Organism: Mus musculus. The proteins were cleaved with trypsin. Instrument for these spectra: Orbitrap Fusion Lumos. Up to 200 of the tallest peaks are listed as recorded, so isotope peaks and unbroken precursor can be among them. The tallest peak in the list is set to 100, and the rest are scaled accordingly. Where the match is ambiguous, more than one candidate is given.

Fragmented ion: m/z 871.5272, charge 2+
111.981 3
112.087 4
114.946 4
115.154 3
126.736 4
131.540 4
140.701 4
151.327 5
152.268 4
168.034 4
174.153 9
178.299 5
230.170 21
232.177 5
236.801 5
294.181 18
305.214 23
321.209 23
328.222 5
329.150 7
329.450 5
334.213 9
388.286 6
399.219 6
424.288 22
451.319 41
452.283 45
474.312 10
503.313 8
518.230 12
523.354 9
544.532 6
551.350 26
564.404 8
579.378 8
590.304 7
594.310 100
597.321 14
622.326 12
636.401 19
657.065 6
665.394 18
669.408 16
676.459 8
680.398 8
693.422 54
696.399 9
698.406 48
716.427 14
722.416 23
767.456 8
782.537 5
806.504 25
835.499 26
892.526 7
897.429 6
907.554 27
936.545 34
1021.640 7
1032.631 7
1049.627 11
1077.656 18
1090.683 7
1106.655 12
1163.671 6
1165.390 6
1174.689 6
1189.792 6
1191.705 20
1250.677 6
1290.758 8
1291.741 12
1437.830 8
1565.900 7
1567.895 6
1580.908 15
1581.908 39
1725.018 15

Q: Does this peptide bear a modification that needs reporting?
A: Yes. Mods: a TMTpro tag on the N-terminus and a TMTpro tag on K11.

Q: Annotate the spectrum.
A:
mz,ion
305.214,whole tag
328.222,int. LTL
424.288,a1
451.319,y1
452.283,b1
523.354,a2
551.350,b2
579.378,y2
636.401,y3
665.394,b3
693.422,y4
722.416,b4
806.504,y5
835.499,b5
907.554,y6
936.545,b6
1021.640,a7
1049.627,b7
1077.656,y8
1106.655,b8
1163.671,b9
1191.705,y9
1290.758,y10
1291.741,b10

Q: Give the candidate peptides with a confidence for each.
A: [TMTpro]-FVNGLTLGGQK[TMTpro]
Probability: 0.99

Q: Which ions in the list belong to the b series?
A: b1, b2, b3, b4, b5, b6, b7, b8, b9 and b10.

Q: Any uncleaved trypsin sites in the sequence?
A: No.